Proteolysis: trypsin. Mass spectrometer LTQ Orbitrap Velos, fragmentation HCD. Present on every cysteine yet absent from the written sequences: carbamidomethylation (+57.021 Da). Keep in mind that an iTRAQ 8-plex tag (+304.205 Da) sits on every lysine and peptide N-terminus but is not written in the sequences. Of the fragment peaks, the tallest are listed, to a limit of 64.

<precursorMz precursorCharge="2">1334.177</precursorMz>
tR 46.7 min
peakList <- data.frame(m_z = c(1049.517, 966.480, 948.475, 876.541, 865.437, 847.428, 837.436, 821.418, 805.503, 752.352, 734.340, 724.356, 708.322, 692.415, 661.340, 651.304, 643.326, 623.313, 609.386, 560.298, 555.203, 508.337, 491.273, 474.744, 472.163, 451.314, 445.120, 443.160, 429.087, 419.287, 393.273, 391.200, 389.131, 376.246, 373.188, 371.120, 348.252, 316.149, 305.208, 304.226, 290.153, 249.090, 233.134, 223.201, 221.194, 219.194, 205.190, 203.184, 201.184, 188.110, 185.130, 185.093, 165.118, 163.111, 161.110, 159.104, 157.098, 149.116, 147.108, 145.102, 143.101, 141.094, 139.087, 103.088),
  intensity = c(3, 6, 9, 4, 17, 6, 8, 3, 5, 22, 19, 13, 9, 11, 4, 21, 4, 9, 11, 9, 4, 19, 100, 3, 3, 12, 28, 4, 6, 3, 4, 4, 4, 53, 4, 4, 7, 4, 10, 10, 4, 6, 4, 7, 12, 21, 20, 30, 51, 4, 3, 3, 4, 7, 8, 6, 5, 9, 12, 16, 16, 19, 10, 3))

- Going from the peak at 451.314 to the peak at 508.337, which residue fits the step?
  The two peaks differ by 57.023; this matches glycine (G), residue mass 57.021.

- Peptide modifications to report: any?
  Yes. Reportable: oxidation on M7 and oxidation on M16.

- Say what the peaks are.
  451.314 is y1 +K, 508.337 is y2 +G, 609.386 is y3 +T, 376.246 is b1 +A, 491.273 is b2 +D, 651.304 is b3 +C, 752.352 is b4 +T, 865.437 is b5 +I, 966.480 is b6 +T, 692.415 is y4-CH4SO, 805.503 is y5-CH4SO, 876.541 is y6-CH4SO, 734.340 is b4-H2O, 847.428 is b5-H2O, 948.475 is b6-H2O, 1049.517 is b7-CH4SO, 348.252 is a1, 623.313 is a3, 724.356 is a4, 837.436 is a5, 185.130 is int(LA), 249.090 is int(TM(ox)), 316.149 is int(SDL), 389.131 is int(ADSD), 305.208 is whole tag

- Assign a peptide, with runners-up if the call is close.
  ADCTITM(ox)ADSDLLALM(ox)TGK [99%]

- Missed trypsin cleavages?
  Missed sites: 0.

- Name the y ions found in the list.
  y1, y2 and y3.